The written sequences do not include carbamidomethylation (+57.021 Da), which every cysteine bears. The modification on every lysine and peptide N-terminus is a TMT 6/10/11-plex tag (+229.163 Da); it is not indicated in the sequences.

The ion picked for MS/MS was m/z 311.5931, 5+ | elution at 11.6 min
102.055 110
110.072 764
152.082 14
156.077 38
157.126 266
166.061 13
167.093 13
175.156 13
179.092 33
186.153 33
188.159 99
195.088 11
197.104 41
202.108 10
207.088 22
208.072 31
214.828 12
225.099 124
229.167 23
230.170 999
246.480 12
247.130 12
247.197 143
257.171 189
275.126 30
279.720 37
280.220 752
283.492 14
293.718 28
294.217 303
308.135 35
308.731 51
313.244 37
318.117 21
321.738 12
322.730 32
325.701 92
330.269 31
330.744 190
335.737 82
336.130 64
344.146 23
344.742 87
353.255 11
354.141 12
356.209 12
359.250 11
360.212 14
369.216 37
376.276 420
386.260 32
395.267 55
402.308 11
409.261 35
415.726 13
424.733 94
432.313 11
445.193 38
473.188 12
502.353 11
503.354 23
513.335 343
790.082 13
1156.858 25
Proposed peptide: KTESHHK (very strong)
Elemental formula: C60[13C]12H119N16[15N]3O18; Mass error: -0.2 ppm; Matched intensity: 63%; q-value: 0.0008
Peak annotations: 102.055: Imm-E | 110.072: Imm-H | 197.104: internal-SH-CO | 207.088: internal-SH-H2O | 225.099: internal-SH | 230.170: cleaved tag | 246.480: y_4+++ | 247.130: internal-HH-CO | 257.171: y_2++ | 275.126: internal-HH | 294.217: b_1++ | 325.701: y_3++ | 335.737: b_2-H2O++ | 336.130: internal-ESH-H2O | 344.742: b_2++ | 354.141: internal-ESH | 359.250: y_1-NH3+ | 360.212: y_4-H2O++ | 369.216: y_4++ | 376.276: y_1+ | 409.261: b_3++ | 424.733: y_5-H2O++ | 513.335: y_2+

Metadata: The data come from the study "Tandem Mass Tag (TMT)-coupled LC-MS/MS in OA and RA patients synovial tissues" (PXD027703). Sample: Homo sapiens. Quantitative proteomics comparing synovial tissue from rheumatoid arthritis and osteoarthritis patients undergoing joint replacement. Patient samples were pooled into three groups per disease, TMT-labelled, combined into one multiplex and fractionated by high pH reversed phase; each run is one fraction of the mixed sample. Conditions of this sample: run type: fraction series; material: synovial tissue; mixed groups: rheumatoid arthritis pools and osteoarthritis pools; extract: high pH reversed-phase peptide fraction. Cleaved with trypsin. Instrument: Q Exactive (fragmentation by HCD).